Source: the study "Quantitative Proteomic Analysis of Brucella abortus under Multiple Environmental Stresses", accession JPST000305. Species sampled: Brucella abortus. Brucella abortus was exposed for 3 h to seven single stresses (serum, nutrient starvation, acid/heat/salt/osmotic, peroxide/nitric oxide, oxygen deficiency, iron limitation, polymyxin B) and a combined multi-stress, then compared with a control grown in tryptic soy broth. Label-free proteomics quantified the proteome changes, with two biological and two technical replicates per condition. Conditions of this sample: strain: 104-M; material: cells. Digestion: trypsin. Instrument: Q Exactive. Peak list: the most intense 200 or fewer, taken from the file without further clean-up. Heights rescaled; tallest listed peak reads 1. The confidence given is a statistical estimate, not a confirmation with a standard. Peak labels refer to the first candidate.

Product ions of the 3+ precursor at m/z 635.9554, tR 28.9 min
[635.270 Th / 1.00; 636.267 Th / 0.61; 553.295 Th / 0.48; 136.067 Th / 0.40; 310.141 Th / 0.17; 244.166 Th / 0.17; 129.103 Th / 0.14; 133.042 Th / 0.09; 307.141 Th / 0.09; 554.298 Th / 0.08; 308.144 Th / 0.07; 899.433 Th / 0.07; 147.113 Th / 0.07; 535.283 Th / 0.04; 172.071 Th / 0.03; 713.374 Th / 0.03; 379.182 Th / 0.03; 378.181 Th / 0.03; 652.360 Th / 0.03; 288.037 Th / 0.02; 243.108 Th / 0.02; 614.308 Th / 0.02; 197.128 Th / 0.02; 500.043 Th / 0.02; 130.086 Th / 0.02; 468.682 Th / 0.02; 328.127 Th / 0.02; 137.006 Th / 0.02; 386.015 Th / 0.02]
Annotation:
553.295 → y5
310.141 → PPD internal
244.166 → y2
129.103 → y1-H2O
554.298 → y5 13C
147.113 → y1
535.283 → y5-H2O
172.071 → b2
652.360 → y6
243.108 → b3
197.128 → VP internal
130.086 → y1-NH3
Match: GNAEDASGSGSSAYVPPDPK (confidence 90%)
PTMs: none
Explained intensity: 33%
Cleavages seen: 6 of 19
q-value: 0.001
From protein: Carboxyl-terminal protease (BruAb1_1816, Q57B53)
Location: 392-411
Organism: Brucella abortus